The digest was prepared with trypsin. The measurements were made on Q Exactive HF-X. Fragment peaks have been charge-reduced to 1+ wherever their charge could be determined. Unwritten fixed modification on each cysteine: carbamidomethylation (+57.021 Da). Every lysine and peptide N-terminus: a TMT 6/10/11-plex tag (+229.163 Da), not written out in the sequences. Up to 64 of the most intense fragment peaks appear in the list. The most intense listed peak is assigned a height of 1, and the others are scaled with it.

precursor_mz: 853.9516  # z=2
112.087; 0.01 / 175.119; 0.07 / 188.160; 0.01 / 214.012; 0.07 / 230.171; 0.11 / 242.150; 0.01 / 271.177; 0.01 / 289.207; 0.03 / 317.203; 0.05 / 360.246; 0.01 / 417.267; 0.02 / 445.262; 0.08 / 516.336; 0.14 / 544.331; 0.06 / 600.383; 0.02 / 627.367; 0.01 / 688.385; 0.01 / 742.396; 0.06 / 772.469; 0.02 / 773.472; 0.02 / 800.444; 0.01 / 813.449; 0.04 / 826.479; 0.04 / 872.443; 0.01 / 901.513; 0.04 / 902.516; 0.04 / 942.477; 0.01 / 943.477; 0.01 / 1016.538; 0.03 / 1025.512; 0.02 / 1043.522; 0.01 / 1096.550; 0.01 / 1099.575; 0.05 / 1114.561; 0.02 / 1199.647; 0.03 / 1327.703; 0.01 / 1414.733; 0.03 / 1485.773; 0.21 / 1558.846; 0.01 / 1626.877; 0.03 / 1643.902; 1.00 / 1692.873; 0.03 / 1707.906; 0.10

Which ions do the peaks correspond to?
y1 +R at 175.119, y5 at 600.383, y7 +AT at 772.469, y8 +E at 901.513, y9 +D at 1016.538, b1 +S at 317.203, b2 +Q at 445.262, b3 +V at 544.331, y2-17 at 271.177, y10-64 at 1099.575, b4-64 at 627.367, b5-64 at 742.396, b7-64 at 942.477, b8-64 at 1043.522, b9-64 at 1114.561, a1 at 289.207, a2 at 417.267, a3 at 516.336, Imm-R-17 at 112.087, tag ion at 230.171, y8 M+1 at 902.516, b7-64 M+1 at 943.477

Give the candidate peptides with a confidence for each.
SQVM(+15.99)DEATALQLR
Estimated probability: 0.99

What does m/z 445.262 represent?
That's b2 at m/z 445.262, in other words the first 2 residues (SQ), charge 1+.